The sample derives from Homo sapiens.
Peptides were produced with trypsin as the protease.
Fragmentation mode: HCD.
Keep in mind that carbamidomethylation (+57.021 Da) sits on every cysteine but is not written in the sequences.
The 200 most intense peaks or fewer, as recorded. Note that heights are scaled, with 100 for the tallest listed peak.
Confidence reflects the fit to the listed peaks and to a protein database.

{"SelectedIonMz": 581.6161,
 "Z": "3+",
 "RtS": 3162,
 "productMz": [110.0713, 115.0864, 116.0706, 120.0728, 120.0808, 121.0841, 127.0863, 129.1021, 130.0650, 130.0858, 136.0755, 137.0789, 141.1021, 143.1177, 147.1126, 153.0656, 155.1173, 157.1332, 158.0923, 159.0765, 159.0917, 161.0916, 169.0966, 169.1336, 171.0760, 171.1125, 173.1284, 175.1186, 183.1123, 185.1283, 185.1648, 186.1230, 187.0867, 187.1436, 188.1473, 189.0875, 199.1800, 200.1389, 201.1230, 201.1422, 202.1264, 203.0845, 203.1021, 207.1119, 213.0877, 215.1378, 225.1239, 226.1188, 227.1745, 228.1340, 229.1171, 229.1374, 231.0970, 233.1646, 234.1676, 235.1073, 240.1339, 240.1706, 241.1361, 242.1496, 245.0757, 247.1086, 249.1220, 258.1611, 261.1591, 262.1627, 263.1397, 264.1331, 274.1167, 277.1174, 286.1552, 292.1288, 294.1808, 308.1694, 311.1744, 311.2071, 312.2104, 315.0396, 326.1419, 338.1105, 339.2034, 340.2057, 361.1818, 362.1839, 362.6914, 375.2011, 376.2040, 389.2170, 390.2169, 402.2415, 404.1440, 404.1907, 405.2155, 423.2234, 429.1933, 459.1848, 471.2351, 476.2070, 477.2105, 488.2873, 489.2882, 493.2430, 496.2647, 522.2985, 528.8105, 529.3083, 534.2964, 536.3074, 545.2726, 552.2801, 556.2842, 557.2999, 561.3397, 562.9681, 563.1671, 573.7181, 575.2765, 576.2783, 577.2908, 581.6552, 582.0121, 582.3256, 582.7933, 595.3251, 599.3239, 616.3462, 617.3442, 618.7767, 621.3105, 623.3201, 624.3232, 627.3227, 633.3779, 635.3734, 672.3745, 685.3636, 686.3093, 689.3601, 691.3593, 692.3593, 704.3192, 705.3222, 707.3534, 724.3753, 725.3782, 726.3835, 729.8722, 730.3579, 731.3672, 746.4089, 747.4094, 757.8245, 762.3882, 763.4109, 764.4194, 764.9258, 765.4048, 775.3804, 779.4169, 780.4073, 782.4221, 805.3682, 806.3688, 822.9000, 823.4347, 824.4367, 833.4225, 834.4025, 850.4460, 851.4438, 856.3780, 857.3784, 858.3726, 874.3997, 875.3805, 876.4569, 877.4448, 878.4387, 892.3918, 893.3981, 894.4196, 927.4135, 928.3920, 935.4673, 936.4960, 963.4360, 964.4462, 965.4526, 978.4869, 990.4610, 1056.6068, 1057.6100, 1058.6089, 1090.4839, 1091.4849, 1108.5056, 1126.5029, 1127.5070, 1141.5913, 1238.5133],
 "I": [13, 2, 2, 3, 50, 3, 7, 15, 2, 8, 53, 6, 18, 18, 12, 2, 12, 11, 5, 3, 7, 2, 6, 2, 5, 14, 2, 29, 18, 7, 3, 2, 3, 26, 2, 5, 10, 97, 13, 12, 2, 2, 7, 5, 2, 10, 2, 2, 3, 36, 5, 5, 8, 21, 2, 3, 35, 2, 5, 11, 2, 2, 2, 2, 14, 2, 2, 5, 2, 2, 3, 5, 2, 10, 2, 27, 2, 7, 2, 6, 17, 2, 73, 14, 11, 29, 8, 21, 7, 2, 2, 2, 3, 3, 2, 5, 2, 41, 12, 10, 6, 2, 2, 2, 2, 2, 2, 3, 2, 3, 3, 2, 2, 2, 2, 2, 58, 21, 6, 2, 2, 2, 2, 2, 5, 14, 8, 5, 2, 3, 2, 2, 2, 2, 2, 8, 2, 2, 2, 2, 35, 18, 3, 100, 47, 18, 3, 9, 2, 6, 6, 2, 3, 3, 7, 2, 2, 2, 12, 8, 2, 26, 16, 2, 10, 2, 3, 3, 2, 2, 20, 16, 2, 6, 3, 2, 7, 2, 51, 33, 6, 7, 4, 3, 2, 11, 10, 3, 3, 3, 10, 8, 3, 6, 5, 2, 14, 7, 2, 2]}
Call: NIFLQYASTEVDGER selected as M+1
Probability correct: 0.90
Alternatives: none found
Modified residues: none; Molecular formula: C76H116N20O27; Protein match: Electrogenic aspartate/glutamate antiporter SLC25A12, mitochondrial (SLC25A12, O75746); Location: 18-32
Marked peaks: 120.0808 imm. F, 121.0841 imm. F isotope, 136.0755 imm. Y, 137.0789 imm. Y isotope, 158.0923 y1-NH3+, 159.0765 AS internal, 161.0916 ST-CO internal, 171.0760 ST-H2O internal, 175.1186 y1+, 189.0875 ST internal, 200.1389 a2+, 201.1230 EV-CO internal, 201.1422 a2+ isotope, 202.1264 EV-CO internal isotope, 203.1021 TE-CO internal, 207.1119 YA-CO internal, 213.0877 TE-H2O internal, 228.1340 b2+, 229.1171 EV internal, 229.1374 b2+ isotope, 231.0970 TE internal, 233.1646 IF-CO internal, 234.1676 IF-CO internal isotope, 235.1073 YA internal, 242.1496 LQ internal, 261.1591 IF internal, 262.1627 IF internal isotope, 264.1331 QY-CO internal, 292.1288 QY internal, 361.1818 y3+, 362.1839 y3+ isotope, 375.2011 b3+, 376.2040 b3+ isotope, 389.2170 FLQ internal, 390.2169 FLQ internal isotope, 405.2155 LQY internal, 459.1848 y4-NH3+, 476.2070 y4+, 477.2105 y4+ isotope, 488.2873 b4+, 489.2882 b4+ isotope, 552.2801 FLQY internal, 575.2765 y5+, 576.2783 y5+ isotope, 599.3239 b5-NH3+, 616.3462 b5+, 617.3442 b5+ isotope, 618.7767 y11-H2O++, 686.3093 y6-H2O+, 704.3192 y6+, 705.3222 y6+ isotope, 762.3882 b6-NH3+, 779.4169 b6+, 805.3682 y7+, 806.3688 y7+ isotope, 833.4225 b7-NH3+, 850.4460 b7+, 851.4438 b7+ isotope, 875.3805 y8-NH3+, 892.3918 y8+, 893.3981 y8+ isotope, 963.4360 y9+, 964.4462 y9+ isotope, 965.4526 y9+ 2nd isotope, 1126.5029 y10+, 1127.5070 y10+ isotope